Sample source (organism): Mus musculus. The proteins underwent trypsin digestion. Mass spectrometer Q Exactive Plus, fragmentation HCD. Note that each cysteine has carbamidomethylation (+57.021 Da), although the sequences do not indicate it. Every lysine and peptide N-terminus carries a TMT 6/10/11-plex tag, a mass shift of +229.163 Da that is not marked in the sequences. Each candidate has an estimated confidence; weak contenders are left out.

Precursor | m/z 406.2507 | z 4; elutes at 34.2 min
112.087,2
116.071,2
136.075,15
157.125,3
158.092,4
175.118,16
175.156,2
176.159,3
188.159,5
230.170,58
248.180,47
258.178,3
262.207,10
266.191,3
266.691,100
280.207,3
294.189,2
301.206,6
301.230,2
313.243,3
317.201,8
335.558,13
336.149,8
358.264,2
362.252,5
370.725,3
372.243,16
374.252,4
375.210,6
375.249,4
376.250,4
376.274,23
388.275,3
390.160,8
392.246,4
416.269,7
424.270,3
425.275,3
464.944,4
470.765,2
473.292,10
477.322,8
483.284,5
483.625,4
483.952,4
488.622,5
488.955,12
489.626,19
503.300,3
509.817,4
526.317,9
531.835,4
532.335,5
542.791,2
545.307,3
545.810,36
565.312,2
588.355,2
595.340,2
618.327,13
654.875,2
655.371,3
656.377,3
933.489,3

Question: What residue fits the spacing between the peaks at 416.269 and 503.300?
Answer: The separation is 87.031, consistent with serine (S) at residue mass 87.032.

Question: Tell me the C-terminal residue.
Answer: The residue is arginine (R).

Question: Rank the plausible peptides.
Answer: SVSDKDKR
Posterior probability: 99%

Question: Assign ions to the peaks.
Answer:
| m/z | ion |
|---|---|
| 266.691 | y2++ |
| 230.170 | intact tag |
| 545.810 | b6++ |
| 175.118 | y1+ |
| 335.558 | y4+++ |
| 618.327 | b4+ |
| 317.201 | b1+ |
| 416.269 | b2+ |
| 158.092 | y1-NH3+ |
| 258.178 | y2-NH3++ |
| 388.275 | a2+ |
| 503.300 | b3+ |
| 112.087 | immonium R-NH3 |

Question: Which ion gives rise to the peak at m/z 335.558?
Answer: m/z 335.558 is labelled y4+++, which refers to the last 4 residues (KDKR), charge 3+.

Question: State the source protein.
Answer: E3 ubiquitin-protein ligase RBBP6 (Rbbp6, P97868), residues 1001 to 1008.